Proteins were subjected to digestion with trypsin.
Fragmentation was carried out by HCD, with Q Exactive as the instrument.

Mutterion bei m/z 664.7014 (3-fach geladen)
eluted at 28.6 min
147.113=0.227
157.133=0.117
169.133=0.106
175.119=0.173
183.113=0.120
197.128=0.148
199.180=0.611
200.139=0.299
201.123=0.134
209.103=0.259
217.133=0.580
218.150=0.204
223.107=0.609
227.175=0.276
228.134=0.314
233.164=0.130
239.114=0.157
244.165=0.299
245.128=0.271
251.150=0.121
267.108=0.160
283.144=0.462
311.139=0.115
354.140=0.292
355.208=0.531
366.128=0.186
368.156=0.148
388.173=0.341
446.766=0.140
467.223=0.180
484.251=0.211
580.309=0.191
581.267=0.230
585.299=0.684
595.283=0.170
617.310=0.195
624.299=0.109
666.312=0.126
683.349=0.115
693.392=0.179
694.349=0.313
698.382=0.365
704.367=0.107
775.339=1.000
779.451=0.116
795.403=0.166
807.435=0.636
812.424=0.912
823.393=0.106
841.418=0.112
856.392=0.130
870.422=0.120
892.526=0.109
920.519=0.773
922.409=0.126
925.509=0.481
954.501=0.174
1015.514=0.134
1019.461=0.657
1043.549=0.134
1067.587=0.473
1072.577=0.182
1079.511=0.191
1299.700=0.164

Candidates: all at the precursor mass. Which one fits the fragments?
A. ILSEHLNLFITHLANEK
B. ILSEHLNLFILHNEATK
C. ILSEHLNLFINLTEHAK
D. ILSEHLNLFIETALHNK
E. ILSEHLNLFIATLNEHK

It is C, ILSEHLNLFINLTEHAK.

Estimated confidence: 99%
Ion assignments: 147.11 y1, 199.18 a2, 200.14 y2-18, 201.12 y2-17, 209.10 int HA, 218.15 y2, 227.18 b2, 228.13 int LN, 239.11 int EH-28, 251.15 int HL, 267.11 int EH, 354.14 int SEH, 355.21 y3, 368.16 int TEH, 467.22 y4-17, 484.25 y4, 580.31 b5, 585.30 y5, 693.39 b6, 698.38 y6, 795.40 y7-17, 807.44 b7, 812.42 y7, 892.53 a8, 920.52 b8, 925.51 y8, 1067.59 b9, 1072.58 y9, 1299.70 y11